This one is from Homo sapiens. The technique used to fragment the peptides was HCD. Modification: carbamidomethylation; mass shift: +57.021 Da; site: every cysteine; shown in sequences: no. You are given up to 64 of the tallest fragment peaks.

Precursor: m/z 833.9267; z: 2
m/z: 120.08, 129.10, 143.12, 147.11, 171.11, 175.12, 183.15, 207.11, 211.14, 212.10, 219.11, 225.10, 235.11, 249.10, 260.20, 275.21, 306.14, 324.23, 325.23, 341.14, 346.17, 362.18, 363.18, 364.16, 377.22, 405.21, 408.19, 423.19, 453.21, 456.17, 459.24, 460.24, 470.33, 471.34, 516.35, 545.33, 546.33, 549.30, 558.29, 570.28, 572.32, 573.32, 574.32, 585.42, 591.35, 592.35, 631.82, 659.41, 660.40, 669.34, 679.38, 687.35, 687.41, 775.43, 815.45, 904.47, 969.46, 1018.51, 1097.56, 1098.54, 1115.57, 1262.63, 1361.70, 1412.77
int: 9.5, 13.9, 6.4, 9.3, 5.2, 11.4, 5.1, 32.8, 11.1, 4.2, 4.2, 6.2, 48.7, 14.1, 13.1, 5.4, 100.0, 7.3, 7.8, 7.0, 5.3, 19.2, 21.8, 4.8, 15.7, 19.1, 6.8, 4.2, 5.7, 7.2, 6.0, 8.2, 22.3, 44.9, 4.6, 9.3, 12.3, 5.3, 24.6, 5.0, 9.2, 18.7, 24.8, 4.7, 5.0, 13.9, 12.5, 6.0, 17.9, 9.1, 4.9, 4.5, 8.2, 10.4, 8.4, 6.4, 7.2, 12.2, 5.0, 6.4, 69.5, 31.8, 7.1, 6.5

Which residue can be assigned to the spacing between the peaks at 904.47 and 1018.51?
The match is asparagine (N): gap 114.04, residue mass 114.04.

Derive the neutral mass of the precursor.
1665.839 Da, calculated as (m/z − 1.00728) × 2.

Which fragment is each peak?
y1 147.11 | y2 275.21 | y4 516.35 | y6 660.40 | y7 775.43 | y8 904.47 | y9 1018.51 | y10 1115.57 | y10++ 558.29 | y11 1262.63 | y11++ 631.82 | y12 1361.70 | b2 235.11 | b3 306.14 | b4 405.21 | y1-H2O 129.10 | y10-H2O 1097.56 | y10-NH3 1098.54 | a2 207.11 | a4 377.22 | int AV-CO 143.12 | int AV 171.11 | int PN 212.10 | int FA 219.11 | int PNE 341.14 | int PNED 456.17 | F immonium 120.08

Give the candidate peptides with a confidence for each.
SFAVFPNEDGSLQKK, probability 0.99